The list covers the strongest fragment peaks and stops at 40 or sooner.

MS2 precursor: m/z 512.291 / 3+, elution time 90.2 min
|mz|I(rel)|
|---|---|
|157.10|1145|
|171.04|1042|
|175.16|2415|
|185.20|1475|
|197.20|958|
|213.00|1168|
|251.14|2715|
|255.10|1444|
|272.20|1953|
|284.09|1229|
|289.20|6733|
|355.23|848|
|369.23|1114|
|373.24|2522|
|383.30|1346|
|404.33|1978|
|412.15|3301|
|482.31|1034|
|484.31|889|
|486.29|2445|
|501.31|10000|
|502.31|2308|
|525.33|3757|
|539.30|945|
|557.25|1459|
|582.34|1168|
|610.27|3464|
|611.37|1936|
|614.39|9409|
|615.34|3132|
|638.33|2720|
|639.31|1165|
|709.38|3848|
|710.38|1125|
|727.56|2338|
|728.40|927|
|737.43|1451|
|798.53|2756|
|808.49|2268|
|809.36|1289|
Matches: {"AGPDAVVVVLLPDGGR": "almost certain, 99%"}
Modified residues: none; Chemical formula: C68H115N19O21; Theoretical neutral mass: 1533.8515 Da; Bond coverage: 9 of 15; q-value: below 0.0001; From protein: Cystathionine beta-synthase (MSMEG_5270, A0R2X8); Residues: 284-299; Species: Mycolicibacterium smegmatis; Observed mass: 1533.851 Da; Order not shown by the fragments: A1-A5
Fragment assignments:
y5 501.31
y6 614.39
y3 289.20
b8 709.38
b7 610.27
b5 412.15
y6 isotope 615.34
y5^2+ 251.14
y1 175.16
y7 727.56
y5 isotope 502.31
b9 808.49
y4 404.33
y3-NH3 272.20
b9 isotope 809.36
a7 582.34
y1-H2O 157.10
y7 isotope 728.40
b8^2+ 355.23

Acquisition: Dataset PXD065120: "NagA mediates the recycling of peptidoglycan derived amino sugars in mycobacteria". Sample: Mycolicibacterium smegmatis. The sample: material: whole cells; medium: Middlebrook 7H9; time: mid-exponential phase (OD600 0.8); genotype: wild type. Digestion enzyme: trypsin. Instrument of acquisition: Orbitrap Fusion. Low-resolution MS/MS; allow 0.5 m/z on fragment masses.